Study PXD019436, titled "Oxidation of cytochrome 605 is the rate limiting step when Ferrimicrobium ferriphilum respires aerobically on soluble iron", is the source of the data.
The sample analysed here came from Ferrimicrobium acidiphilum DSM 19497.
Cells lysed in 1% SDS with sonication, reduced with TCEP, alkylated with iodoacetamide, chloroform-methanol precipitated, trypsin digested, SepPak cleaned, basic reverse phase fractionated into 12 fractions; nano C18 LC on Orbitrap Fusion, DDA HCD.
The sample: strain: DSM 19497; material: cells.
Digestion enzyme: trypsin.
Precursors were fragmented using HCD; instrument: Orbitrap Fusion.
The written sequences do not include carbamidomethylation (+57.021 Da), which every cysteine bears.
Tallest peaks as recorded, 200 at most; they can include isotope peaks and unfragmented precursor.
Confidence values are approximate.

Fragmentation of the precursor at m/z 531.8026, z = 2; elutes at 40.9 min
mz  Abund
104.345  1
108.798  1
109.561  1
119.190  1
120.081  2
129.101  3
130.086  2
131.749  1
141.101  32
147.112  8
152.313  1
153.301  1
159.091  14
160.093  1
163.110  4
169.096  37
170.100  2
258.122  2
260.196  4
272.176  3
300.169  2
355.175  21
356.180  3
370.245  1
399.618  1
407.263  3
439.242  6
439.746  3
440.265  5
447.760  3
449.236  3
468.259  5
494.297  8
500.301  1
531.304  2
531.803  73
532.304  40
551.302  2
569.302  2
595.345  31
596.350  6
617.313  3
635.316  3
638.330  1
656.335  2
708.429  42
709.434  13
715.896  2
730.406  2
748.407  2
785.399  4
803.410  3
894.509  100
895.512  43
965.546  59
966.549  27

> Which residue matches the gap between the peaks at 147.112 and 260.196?
The difference is 113.084, which corresponds to leucine or isoleucine (L/I), residue mass 113.084.

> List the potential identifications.
PAWITSFLK - confident

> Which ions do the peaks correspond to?
120.08 = imm. F, 129.10 = y1-18, 130.09 = y1-17, 141.10 = a2, 147.11 = y1, 159.09 = imm. W, 160.09 = imm. W isotope, 169.10 = b2, 170.10 = b2 isotope, 258.12 = internal-AW, 260.20 = y2, 272.18 = internal-WI-28, 300.17 = internal-WI, 355.18 = b3, 356.18 = b3 isotope, 407.26 = y3, 439.24 = y7-17^2, 439.75 = y7-17^2 isotope, 440.27 = a4, 447.76 = y7^2, 449.24 = internal-ITSF, 468.26 = b4, 494.30 = y4, 531.80 = precursor^2, 532.30 = precursor^2 isotope, 551.30 = b5-18, 569.30 = b5, 595.35 = y5, 596.35 = y5 isotope, 638.33 = b6-18, 656.34 = b6, 708.43 = y6, 709.43 = y6 isotope, 785.40 = b7-18, 803.41 = b7, 894.51 = y7, 895.51 = y7 isotope, 965.55 = y8, 966.55 = y8 isotope

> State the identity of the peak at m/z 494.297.
At m/z 494.297 the ion is y4, which denotes the last 4 residues (SFLK), charge 1+.

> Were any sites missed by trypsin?
Zero.

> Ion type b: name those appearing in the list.
b2, b3, b4, b5, b6 and b7.